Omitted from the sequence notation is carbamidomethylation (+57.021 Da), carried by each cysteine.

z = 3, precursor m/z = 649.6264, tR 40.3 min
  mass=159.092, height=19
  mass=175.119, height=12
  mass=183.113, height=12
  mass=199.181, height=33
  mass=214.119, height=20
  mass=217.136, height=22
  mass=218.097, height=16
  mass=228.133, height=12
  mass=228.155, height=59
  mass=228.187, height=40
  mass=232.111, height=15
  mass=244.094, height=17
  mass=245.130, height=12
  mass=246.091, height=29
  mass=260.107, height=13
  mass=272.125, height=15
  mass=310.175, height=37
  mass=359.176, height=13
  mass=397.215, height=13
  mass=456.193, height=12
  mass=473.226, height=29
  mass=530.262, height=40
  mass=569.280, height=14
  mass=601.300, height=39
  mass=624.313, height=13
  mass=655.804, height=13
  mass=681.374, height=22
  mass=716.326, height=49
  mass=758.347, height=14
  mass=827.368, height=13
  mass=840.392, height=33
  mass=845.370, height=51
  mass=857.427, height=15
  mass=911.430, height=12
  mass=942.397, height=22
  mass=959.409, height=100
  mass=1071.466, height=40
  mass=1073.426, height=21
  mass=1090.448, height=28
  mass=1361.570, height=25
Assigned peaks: y2 +YK = 310.175; y4 +GY = 530.262; y5 +A = 601.300; y6 +D = 716.326; y7 +E = 845.370; y8 +N = 959.409; y9 +M = 1090.448; y12 +GDV = 1361.570; b3 +GAV = 228.133; b5 +NM = 473.226; b8 +IGD = 758.347; b9 +V = 857.427; y7-H2O = 827.368; y8-NH3 = 942.397; y9-NH3 = 1073.426; b5-NH3 = 456.193; b6-NH3 = 569.280; b9-NH3 = 840.392; internal VN = 214.119; internal NM-CO = 218.097; internal NE = 244.094; internal NM = 246.091; internal GDV = 272.125; internal NMI = 359.176
Ranking: {"GAVNMIGDVMNEDAGYYK": 0.99}
Monoisotopic mass: 1945.8550 Da
Precursor error: +1.2 ppm
Intensity explained: 66%
Bonds covered: 11 of 17
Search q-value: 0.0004
Protein match: Amine oxidase (LOC100147151, F7CWC8)
Protein's organism: Equus caballus
Observed mass: 1945.857 Da

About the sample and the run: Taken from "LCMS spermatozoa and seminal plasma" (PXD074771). The sample material stems from Equus caballus. Ejaculates separated into seminal plasma and sperm pellet; proteins digested and analysed by Vanquish nanoLC with Orbitrap Exploris 240 in DDA mode; Sequest HT search against horse UniProt proteome, 1% FDR. Sample conditions: material: seminal plasma. Cleavage enzyme: trypsin. Which fragmentation method? HCD.